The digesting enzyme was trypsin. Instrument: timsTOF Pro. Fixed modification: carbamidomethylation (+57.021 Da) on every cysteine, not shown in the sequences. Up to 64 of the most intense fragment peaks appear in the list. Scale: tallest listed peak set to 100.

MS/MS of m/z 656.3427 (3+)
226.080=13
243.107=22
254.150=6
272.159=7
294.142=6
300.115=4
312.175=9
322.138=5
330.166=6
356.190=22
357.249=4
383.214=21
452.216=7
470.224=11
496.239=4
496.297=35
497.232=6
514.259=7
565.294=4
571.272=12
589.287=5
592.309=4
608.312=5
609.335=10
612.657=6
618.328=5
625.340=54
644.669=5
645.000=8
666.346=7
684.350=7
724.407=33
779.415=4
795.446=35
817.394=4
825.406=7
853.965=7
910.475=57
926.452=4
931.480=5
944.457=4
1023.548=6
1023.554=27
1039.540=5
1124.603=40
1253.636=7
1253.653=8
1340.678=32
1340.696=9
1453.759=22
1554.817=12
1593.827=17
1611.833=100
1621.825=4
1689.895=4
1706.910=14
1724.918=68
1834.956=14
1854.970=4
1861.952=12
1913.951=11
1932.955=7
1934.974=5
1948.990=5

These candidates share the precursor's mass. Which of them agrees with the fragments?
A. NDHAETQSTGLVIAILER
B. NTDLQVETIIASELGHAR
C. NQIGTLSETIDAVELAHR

C = NQIGTLSETIDAVELAHR.

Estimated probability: 99%
Identified fragments: 312.175 = y(2), 383.214 = y(3), 496.297 = y(4), 625.340 = y(5), 724.407 = y(6), 795.446 = y(7), 910.475 = y(8), 1023.554 = y(9), 1124.603 = y(10), 1253.653 = y(11), 1340.678 = y(12), 1453.759 = y(13), 1554.817 = y(14), 1611.833 = y(15), 1724.918 = y(16), 243.107 = b(2), 356.190 = b(3), 514.259 = b(5), 944.457 = b(9), 608.312 = y(5)-NH3, 618.328 = y(11)-H2O(2+), 1593.827 = y(15)-H2O, 1706.910 = y(16)-H2O, 853.965 = y(16)-H2O(2+), 1834.956 = y(17)-H2O, 226.080 = b(2)-NH3, 497.232 = b(5)-NH3, 609.335 = b(6)-H2O, 825.406 = b(8)-H2O, 926.452 = b(9)-H2O, 1039.540 = b(10)-H2O, 254.150 = IGT-H2O internal, 272.159 = IGT internal, 330.166 = LSE internal